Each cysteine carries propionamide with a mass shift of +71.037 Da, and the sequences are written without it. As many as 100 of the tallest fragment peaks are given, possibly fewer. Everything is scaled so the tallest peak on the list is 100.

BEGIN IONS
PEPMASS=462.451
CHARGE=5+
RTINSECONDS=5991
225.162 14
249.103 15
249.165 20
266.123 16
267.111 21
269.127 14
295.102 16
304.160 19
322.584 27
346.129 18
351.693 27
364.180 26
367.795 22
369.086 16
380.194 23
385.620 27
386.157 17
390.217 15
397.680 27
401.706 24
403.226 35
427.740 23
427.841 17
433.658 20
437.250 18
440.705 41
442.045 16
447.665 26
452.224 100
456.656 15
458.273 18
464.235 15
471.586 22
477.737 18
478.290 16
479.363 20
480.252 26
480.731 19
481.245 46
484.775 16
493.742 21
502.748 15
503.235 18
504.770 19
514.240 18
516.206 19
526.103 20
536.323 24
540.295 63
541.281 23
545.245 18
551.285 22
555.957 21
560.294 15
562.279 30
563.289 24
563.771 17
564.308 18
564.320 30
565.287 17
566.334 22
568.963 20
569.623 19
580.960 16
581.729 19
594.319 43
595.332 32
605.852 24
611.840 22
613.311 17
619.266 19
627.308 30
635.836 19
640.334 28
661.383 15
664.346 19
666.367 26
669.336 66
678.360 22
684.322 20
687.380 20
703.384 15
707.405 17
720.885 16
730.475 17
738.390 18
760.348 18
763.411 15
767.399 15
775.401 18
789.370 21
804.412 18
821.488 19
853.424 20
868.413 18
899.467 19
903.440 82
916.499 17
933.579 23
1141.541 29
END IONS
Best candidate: YIITLHELLAHTPHEHVER
Match probability: 65%
Other contenders: YILTLHELLAHTPHEHVER (confidence 30%)
Ion assignments, assuming the first:
304.160	y2
380.194	internal LHE
403.226	y3
452.224	y7(2+)
480.252	y12(3+)
493.742	y8-H2O(2+)
502.748	y8(2+)
503.235	internal HEHV
540.295	y4
562.279	y9-H2O(2+)
568.963	y14(3+)
640.334	y16(3+)
669.336	y5
703.384	b12(2+)
775.401	y13-H2O(2+)
789.370	y6-NH3
903.440	y7
1141.541	y9

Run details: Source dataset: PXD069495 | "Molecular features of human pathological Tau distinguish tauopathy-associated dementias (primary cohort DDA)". The sample material stems from Homo sapiens. The sample: material: cerebral cortex; clinical group: chronic traumatic encephalopathy; extract: sarkosyl-insoluble fraction. Proteins were proteolysed with trypsin. Recorded on timsTOF Pro.